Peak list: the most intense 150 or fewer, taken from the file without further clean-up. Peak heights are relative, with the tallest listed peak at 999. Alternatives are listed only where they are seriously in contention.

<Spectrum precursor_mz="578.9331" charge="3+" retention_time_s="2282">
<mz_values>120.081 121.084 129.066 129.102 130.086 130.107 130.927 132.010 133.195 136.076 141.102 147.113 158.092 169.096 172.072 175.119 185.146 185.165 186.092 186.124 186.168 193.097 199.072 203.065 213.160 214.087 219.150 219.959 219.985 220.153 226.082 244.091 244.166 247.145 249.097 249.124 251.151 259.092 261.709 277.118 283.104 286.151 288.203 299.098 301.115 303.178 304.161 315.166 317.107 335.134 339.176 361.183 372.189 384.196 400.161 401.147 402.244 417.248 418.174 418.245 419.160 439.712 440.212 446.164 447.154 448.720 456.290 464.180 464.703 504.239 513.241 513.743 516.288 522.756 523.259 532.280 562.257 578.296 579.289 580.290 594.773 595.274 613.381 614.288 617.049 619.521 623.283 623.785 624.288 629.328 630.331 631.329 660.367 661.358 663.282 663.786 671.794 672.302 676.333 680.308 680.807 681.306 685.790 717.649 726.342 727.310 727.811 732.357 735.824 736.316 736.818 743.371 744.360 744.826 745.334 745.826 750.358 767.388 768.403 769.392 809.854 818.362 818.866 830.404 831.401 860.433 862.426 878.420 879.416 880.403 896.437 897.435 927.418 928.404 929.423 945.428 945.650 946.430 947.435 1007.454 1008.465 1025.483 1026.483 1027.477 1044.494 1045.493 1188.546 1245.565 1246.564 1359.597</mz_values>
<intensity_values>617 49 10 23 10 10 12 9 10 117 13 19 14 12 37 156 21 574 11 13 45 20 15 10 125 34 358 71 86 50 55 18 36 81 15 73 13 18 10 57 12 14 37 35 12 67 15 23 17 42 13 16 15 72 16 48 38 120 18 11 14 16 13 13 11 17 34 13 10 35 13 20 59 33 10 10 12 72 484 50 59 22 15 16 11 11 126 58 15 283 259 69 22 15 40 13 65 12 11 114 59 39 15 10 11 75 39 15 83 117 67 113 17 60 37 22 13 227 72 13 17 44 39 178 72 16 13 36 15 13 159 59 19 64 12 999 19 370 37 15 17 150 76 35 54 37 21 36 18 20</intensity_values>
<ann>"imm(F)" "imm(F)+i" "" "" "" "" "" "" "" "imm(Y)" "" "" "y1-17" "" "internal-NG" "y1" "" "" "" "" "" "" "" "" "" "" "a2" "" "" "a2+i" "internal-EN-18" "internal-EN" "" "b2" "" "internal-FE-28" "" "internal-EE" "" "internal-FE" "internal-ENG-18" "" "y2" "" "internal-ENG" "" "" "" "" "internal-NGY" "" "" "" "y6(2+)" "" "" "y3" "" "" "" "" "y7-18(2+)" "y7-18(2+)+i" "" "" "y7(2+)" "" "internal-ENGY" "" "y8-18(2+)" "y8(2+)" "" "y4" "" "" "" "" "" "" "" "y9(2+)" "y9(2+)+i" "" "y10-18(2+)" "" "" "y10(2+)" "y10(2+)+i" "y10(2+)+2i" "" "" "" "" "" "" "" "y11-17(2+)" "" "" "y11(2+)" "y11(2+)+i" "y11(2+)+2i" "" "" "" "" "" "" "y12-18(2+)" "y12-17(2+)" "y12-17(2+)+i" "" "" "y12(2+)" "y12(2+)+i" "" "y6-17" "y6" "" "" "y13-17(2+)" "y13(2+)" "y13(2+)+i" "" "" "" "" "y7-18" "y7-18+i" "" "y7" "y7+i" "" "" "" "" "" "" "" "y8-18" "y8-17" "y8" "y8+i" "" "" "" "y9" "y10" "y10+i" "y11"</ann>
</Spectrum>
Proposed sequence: VFENGYEEHNNNLR
Confidence: almost certain, 99%
PTMs: none
Molecular formula: C74H107N23O26
Monoisotopic mass: 1733.7758 Da
Precursor error: +1.0 ppm
Explained intensity: 42%
Observed mass: 1733.777 Da
Likely also present: LVDSNPDIER, 2+, precursor 579.29. Ions: 213.160 [b2] | 304.161 [y2] | 417.248 [y3] | 629.328 [y5] | 743.371 [y6] | 830.404 [y7] | 945.428 [y8] | 1044.494 [y9]

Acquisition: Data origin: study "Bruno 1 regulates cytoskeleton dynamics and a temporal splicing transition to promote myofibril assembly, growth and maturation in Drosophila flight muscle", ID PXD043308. The sample derives from Drosophila melanogaster. The protein sample was treated with trypsin for digestion. The peptide ions were fragmented by HCD; the mass spectrometer was Q Exactive HF.